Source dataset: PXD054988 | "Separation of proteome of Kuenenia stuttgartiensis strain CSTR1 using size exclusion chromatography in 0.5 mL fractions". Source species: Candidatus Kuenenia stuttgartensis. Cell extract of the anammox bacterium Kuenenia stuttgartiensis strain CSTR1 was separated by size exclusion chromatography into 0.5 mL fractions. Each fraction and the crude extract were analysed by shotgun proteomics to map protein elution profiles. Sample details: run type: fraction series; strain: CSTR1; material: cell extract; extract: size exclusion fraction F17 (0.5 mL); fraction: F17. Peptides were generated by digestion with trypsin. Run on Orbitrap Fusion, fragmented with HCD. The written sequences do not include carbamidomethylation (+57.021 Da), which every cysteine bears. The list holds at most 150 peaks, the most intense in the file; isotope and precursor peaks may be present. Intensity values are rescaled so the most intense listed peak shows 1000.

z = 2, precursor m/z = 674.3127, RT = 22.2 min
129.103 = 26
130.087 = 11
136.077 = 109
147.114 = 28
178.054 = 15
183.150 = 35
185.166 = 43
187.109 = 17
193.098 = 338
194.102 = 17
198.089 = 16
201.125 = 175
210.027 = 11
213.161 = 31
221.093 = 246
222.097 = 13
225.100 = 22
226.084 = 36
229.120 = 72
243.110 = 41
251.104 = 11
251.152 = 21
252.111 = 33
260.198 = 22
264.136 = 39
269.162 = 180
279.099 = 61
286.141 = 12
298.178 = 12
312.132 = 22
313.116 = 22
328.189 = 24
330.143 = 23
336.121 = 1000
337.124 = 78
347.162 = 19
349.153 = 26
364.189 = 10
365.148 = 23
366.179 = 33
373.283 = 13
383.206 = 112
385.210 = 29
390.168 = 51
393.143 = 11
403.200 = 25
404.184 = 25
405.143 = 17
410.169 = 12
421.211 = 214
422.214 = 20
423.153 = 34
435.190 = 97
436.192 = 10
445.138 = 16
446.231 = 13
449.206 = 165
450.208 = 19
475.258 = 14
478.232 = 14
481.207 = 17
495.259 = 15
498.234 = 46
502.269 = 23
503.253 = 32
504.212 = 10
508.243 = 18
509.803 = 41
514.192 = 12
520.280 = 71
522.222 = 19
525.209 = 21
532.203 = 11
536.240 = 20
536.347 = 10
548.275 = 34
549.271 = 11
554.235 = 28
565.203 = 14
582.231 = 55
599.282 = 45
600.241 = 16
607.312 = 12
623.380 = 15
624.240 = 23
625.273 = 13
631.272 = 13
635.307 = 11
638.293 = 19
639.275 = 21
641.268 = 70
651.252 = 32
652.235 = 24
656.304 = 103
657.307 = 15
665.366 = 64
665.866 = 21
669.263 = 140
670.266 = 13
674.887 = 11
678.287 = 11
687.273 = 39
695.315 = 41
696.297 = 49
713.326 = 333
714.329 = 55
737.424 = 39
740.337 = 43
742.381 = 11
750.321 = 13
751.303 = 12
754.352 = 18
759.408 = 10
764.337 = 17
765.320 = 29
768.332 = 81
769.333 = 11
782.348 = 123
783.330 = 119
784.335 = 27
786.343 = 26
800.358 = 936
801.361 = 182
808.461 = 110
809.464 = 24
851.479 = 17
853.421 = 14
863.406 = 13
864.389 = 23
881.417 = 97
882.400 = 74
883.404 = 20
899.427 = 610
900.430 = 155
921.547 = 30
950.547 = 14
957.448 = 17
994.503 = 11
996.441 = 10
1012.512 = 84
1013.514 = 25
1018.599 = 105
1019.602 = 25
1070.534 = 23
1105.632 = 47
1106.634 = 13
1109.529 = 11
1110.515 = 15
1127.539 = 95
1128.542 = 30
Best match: GYDIVSGGTDNHL (99%)
PTMs: none
Chemical formula: C57H86N16O22
Matched intensity: 72%
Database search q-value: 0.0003
Protein: Serine hydroxymethyltransferase (glyA, A0A2C9CE24)
Residues: 300-312
Residues the ladder does not order: G1-Y2, H12-L13
What each peak is:
- immonium Y, 136.077
- int IV-CO, 185.166
- int VS, 187.109
- a2+, 193.098
- a2+ iso1, 194.102
- int DI-CO, 201.125
- int IV, 213.161
- b2+, 221.093
- b2+ iso1, 222.097
- int DI, 229.120
- int YD-CO, 251.104
- y2-H2O+, 251.152
- int NH, 252.111
- y2+, 269.162
- int YD, 279.099
- int DIV, 328.189
- b3+, 336.121
- b3+ iso1, 337.124
- y3-NH3+, 366.179
- y3+, 383.206
- a4+, 421.211
- a4+ iso1, 422.214
- b4+, 449.206
- b4+ iso1, 450.208
- y4-NH3+, 481.207
- y4+, 498.234
- a5+, 520.280
- b5+, 548.275
- y5+, 599.282
- a6+, 607.312
- b6+, 635.307
- y6-H2O+, 638.293
- y6-NH3+, 639.275
- y6+, 656.304
- y6+ iso1, 657.307
- y7-H2O+, 695.315
- y7-NH3+, 696.297
- y7+, 713.326
- y7+ iso1, 714.329
- y8-H2O+, 782.348
- y8-NH3+, 783.330
- y8-NH3+ iso1, 784.335
- y8+, 800.358
- y8+ iso1, 801.361
- y9-H2O+, 881.417
- y9-NH3+, 882.400
- y9-NH3+ iso1, 883.404
- y9+, 899.427
- y9+ iso1, 900.430
- y10-H2O+, 994.503
- y10+, 1012.512
- y10+ iso1, 1013.514
- y11-H2O+, 1109.529
- y11-NH3+, 1110.515
- y11+, 1127.539
- y11+ iso1, 1128.542